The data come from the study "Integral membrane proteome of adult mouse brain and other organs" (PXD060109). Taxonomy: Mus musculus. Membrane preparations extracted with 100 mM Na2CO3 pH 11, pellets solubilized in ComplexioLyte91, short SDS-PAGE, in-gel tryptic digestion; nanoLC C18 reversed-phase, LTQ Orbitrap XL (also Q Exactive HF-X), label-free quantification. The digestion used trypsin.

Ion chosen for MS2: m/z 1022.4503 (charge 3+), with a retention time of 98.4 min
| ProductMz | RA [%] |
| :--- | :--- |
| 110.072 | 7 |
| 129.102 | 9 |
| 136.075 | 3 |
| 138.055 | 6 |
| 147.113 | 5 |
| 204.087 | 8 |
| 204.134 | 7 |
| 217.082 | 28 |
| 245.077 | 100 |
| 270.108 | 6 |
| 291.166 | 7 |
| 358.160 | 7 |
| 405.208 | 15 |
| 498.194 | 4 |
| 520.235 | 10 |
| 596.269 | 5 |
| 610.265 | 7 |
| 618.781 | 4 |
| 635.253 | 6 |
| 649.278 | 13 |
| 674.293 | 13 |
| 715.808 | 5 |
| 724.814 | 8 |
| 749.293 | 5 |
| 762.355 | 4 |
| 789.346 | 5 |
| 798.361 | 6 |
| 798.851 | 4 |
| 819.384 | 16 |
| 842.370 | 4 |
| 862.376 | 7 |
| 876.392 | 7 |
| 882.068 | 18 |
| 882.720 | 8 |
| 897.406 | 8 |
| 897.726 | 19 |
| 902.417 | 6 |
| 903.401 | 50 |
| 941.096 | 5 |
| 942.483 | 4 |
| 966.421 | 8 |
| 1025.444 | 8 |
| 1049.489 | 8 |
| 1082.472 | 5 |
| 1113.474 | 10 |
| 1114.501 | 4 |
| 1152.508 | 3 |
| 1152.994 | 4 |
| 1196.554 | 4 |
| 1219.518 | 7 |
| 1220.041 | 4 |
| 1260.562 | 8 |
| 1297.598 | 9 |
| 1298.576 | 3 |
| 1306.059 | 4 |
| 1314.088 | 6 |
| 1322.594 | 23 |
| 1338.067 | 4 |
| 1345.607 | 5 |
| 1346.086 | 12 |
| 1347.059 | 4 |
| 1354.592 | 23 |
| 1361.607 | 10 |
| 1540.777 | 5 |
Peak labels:
147.113	y1+
204.134	y2+
291.166	y3+
405.208	y4+
520.235	y5+
649.278	y6+
762.355	y7+
819.384	y8+
966.421	y9+
1113.474	y10+
1260.562	y11+
1361.607	y12+
842.370	y15++
1220.041	y21++
1306.059	y23++
1354.592	y24++
941.096	y25+++
245.077	b2+
358.160	b3+
1219.518	b11+
610.265	b11++
903.401	b16++
129.102	y1-H2O+
902.417	y9-CH4SO+
1049.489	y10-CH4SO+
1196.554	y11-CH4SO+
1297.598	y12-CH4SO+
1322.594	y24-CH4SO++
1346.086	y24-NH3++
217.082	a2+
270.108	internal PGD
498.194	internal PGDNN
635.253	internal PGDNNH
110.072	immonium H
136.075	immonium Y
Assignment: DEIPGDNNHNLYGHQTFFM(ox)GIEDNSGK (0.99)
Modified residues: oxidation on M19; Calculated mass: 3064.3257 Da; Precursor mass error: +1.1 ppm; Source protein: Sucrase-isomaltase, intestinal (Sis, F8VQM5); Residues: 254-280; Species: Mus musculus; Neutral mass: 3064.329 Da; Order taken from the database: D1-E2, G5-D6, N7-L11, G13-Q15